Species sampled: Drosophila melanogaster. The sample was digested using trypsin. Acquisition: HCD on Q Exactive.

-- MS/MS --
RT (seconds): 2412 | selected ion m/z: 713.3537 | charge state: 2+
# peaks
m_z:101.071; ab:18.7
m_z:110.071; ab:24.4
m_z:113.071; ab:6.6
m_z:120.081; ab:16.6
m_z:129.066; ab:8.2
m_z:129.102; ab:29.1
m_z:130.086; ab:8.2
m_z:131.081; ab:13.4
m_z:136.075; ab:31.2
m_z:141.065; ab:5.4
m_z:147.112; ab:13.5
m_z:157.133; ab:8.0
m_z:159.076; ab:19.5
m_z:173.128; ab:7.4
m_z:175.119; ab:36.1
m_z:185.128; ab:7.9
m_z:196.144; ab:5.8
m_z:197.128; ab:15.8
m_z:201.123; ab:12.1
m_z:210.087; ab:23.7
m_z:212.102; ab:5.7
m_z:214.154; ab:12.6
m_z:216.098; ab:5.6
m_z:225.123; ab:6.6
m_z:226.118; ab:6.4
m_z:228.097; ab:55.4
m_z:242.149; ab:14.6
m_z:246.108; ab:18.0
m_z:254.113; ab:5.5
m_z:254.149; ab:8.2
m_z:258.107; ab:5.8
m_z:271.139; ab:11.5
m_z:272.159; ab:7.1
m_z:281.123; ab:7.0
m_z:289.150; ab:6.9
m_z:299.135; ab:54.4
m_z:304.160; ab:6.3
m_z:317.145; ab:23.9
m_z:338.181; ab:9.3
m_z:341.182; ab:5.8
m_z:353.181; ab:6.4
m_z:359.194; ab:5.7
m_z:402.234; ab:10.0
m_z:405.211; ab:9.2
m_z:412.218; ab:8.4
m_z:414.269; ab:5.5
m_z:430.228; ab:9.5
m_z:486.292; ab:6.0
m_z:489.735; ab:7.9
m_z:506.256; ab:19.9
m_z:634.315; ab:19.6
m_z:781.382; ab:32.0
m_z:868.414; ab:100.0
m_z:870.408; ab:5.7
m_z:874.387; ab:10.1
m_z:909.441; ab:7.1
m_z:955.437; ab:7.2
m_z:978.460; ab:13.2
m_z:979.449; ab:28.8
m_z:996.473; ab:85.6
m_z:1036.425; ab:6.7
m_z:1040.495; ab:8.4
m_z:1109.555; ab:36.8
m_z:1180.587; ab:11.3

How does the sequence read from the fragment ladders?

The uncharged mass of the precursor at m/z 713.3537 (2+) is 1424.693 Da.

The y series goes from the C-terminus, and its starting value is water plus a proton (19.018):
y1 175.119: +156.101 = R
y2 304.160: +129.041 = E
y3 405.211: +101.051 = T
y4 506.256: +101.045 = T
y5 634.315: +128.059 = Q
y6 781.382: +147.067 = F
y7 868.414: +87.032 = S
y8 996.473: +128.059 = Q
y9 1109.555: +113.082 = L/I
y10 1180.587: +71.032 = A
Gap between the last y ion and the whole peptide (MH+): 245.11 = a gap, not read here

b ladder as read from the N-terminus, with a proton (1.007) as the base:
b2 159.076: +158.069 = a gap consistent with A + S, or G + T
b3 246.108: +87.032 = S
b4 317.145: +71.037 = A
b5 430.228: +113.083 = L/I

These singly charged ions give only part of the sequence: {158.069}SALQSFQTTER. Read L as L or I.

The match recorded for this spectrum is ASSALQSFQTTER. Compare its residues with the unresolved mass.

The gap of 158.069 is AS, calculated 158.069.
The peptide's calculated mass is 1424.690 Da.

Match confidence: very strong, 99%
Peak labels: 175.119 [y1]; 304.160 [y2]; 405.211 [y3]; 506.256 [y4]; 634.315 [y5]; 781.382 [y6]; 868.414 [y7]; 996.473 [y8]; 1109.555 [y9]; 1180.587 [y10]; 159.076 [b2]; 246.108 [b3]; 317.145 [b4]; 430.228 [b5]; 978.460 [y8-H2O]; 979.449 [y8-NH3]; 489.735 [y8-H2O^2]; 141.065 [b2-H2O]; 228.097 [b3-H2O]; 299.135 [b4-H2O]; 412.218 [b5-H2O]; 131.081 [a2]; 289.150 [a4]; 402.234 [a5]; 157.133 [int AL-CO]; 185.128 [int AL]; 214.154 [int LQ-CO]; 216.098 [int QS]; 242.149 [int LQ]; 254.149 [int SAL-H2O]; 272.159 [int SAL]; 359.194 [int SSAL]; 101.071 [immonium Q]; 120.081 [immonium F]